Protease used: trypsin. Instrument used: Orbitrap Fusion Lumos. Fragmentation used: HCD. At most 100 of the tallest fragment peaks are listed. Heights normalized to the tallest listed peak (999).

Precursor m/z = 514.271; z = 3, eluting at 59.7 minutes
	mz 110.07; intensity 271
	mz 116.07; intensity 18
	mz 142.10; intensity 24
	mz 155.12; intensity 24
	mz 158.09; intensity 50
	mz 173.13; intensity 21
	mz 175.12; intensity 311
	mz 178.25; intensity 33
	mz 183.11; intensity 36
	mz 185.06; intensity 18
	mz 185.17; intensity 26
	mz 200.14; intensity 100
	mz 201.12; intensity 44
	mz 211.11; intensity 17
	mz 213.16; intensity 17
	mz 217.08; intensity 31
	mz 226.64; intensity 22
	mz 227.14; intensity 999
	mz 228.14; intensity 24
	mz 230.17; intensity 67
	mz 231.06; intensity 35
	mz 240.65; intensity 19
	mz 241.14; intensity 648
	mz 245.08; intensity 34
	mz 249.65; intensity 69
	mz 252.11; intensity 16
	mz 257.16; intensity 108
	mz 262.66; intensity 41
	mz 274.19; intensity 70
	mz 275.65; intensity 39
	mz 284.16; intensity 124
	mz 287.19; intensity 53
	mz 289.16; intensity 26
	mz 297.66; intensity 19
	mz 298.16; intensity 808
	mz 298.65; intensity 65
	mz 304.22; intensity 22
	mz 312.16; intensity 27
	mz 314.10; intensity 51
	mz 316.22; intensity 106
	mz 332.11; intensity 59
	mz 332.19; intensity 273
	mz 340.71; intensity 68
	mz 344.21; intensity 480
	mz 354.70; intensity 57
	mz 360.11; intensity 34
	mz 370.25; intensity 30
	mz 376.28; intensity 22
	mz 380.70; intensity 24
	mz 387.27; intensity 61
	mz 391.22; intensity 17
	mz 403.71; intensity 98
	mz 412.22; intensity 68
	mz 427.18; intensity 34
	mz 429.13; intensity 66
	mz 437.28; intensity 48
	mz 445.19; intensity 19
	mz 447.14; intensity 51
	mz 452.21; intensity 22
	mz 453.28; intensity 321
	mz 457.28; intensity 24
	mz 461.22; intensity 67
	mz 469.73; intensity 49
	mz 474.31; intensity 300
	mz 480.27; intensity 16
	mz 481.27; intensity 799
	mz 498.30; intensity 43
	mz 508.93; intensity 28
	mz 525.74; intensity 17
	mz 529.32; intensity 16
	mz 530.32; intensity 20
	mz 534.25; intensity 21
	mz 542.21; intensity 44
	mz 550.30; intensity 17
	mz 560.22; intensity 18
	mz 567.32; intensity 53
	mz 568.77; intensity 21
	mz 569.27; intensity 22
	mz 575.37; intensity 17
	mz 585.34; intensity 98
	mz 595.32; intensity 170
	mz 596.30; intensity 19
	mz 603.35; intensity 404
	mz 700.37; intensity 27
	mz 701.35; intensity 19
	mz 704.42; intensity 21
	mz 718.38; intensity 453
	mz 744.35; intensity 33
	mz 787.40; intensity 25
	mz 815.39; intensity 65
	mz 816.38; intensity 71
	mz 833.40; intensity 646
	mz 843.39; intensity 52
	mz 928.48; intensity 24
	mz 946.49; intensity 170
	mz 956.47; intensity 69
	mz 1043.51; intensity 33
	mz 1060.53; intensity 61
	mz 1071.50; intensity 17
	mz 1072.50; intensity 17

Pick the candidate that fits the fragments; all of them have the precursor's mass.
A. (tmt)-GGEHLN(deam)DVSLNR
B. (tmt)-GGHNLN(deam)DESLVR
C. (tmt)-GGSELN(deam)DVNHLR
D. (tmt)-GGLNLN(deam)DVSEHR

(B)

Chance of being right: 99%
Fragment annotation: 110.07 [imm H], 158.09 [y_1-NH3], 173.13 [internal SL-CO], 175.12 [y_1], 183.11 [internal SL-H2O], 185.17 [internal LV-CO], 200.14 [internal NL-CO], 201.12 [internal SL], 213.16 [internal LV], 217.08 [internal ES], 228.14 [internal NL], 230.17 [intact tag], 231.06 [internal N(deam)D], 241.14 [b_3++], 245.08 [internal DE], 252.11 [internal HN], 257.16 [y_2-NH3], 274.19 [y_2], 287.19 [b_1], 289.16 [b_4-H2O++], 298.16 [b_4++], 314.10 [internal DES-H2O], 316.22 [a_2], 332.11 [internal DES], 344.21 [b_2], 354.70 [b_5++], 360.11 [internal N(deam)DE], 370.25 [y_3-NH3], 387.27 [y_3], 403.71 [b_6-NH3++], 412.22 [b_6++], 445.19 [internal DESL], 447.14 [internal N(deam)DES], 453.28 [a_3], 457.28 [y_4-NH3], 461.22 [b_7-NH3++], 469.73 [b_7++], 474.31 [y_4], 481.27 [b_3], 525.74 [b_8-NH3++], 534.25 [b_8++], 567.32 [a_4], 568.77 [b_9-H2O++], 569.27 [b_9-H2O++ 13C], 585.34 [y_5-H2O], 595.32 [b_4], 603.35 [y_5], 700.37 [y_6-H2O], 701.35 [y_6-NH3], 718.38 [y_6], 815.39 [y_7-H2O], 816.38 [y_7-NH3], 833.40 [y_7], 928.48 [y_8-H2O], 946.49 [y_8], 1043.51 [y_9-NH3], 1060.53 [y_9]